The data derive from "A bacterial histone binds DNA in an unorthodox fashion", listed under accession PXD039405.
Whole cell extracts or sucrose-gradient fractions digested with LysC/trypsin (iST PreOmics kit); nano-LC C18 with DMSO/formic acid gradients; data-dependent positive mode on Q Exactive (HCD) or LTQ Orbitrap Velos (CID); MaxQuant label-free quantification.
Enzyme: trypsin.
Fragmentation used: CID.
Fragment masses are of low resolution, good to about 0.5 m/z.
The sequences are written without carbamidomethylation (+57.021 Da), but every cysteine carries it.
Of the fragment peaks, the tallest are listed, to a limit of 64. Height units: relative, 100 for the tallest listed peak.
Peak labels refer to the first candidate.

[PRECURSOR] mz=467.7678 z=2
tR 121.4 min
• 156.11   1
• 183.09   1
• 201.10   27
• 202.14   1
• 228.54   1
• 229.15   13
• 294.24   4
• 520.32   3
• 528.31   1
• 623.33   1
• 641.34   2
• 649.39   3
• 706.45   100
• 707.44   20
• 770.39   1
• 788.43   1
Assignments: 294.24 = y2, 520.32 = y4, 649.39 = y5, 706.45 = y6, 229.15 = b2, 528.31 = b5, 641.34 = b6, 788.43 = b7, 623.33 = b6-H2O, 770.39 = b7-H2O, 201.10 = a2, 707.44 = y6 13C
Call: DIGELIFK (confidence 0.50); alternatively DLGELIFK (confidence 0.50)
Leucine and isoleucine cannot be told apart here.
Precursor neutral mass: 933.521 Da